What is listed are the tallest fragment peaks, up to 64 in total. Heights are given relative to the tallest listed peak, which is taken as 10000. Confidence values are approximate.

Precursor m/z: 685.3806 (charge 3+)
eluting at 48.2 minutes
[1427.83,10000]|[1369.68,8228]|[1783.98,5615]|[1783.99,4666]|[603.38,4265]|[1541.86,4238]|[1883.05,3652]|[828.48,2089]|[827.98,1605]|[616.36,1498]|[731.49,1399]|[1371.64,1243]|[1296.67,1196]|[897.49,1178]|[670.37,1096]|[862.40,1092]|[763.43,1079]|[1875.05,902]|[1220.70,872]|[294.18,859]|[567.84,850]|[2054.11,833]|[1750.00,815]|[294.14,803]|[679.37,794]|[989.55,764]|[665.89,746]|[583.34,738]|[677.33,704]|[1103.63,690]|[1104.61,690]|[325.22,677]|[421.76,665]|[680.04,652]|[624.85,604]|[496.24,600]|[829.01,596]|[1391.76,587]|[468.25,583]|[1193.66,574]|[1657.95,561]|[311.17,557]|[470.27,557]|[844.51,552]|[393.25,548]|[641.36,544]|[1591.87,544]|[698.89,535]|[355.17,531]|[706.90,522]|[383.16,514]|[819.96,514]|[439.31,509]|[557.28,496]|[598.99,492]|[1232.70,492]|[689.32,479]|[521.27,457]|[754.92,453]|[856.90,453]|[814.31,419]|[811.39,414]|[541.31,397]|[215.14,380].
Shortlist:
  GNVELNPVKNEEKPLVFK (secure, 99%)
Mods: none
Molecular formula: C93H152N24O28
Matched intensity: 49%
Protein: NTR domain-containing protein (A0A8C1WYK9)
Location: 234-251
Observed mass: 2053.120 Da
Order not fixed by the main ion series: G1-N2, P14-L15, F17-K18
What each peak is: 294.18 [y2] | 393.25 [y3] | 603.38 [y5] | 731.49 [y6] | 989.55 [y8] | 1103.63 [y9] | 616.36 [y10^2+] | 665.89 [y11^2+] | 1427.83 [y12] | 1541.86 [y13] | 827.98 [y14^2+] | 1783.99 [y15] | 1883.05 [y16] | 421.76 [y7-18^2+] | 383.16 [b4-17] | 496.24 [b5-17] | 679.37 [precursor-18^3+] | 311.17 [internal-NPV] | 325.22 [internal-PVK] | 828.48 [y14^2+ iso1]

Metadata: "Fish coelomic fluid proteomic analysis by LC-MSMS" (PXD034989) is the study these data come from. The peptides result from digestion with trypsin. What were the spectra measured on? timsTOF Pro.